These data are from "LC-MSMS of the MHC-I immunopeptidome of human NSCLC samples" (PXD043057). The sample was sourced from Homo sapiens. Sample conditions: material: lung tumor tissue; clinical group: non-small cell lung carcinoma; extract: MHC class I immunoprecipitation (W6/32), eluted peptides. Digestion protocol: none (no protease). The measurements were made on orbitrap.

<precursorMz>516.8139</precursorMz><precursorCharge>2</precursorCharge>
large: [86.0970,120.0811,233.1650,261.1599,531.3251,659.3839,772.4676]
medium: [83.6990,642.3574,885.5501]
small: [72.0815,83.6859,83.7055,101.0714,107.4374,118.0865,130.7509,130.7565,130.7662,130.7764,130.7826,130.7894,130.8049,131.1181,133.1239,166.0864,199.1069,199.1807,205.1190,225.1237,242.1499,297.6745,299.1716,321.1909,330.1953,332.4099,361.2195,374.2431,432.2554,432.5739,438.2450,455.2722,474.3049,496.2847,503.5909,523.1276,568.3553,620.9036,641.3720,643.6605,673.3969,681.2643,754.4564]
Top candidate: FIIQGLRSV (99%)
Calculated monoisotopic mass: 1031.6128 Da | Error: +0.5 ppm | Backbone bonds with an ion: 8 of 8 | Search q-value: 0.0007 | Taxon: Homo sapiens | Precursor neutral mass: 1031.613 Da | Stretches of unproven order: none
Ions assigned: 72.0815: V immonium; 86.0970: L/I immonium; 101.0714: Q immonium; 118.0865: y1; 120.0811: F immonium; 205.1190: y2; 233.1650: a2; 242.1499: int IQ; 261.1599: b2; 299.1716: int IQG; 321.1909: y6-H2O^2+; 330.1953: y6^2+; 361.2195: y3; 374.2431: b3; 455.2722: int QGLR; 474.3049: y4; 531.3251: y5; 641.3720: y6-H2O; 642.3574: y6-NH3; 659.3839: y6; 754.4564: y7-H2O; 772.4676: y7; 885.5501: y8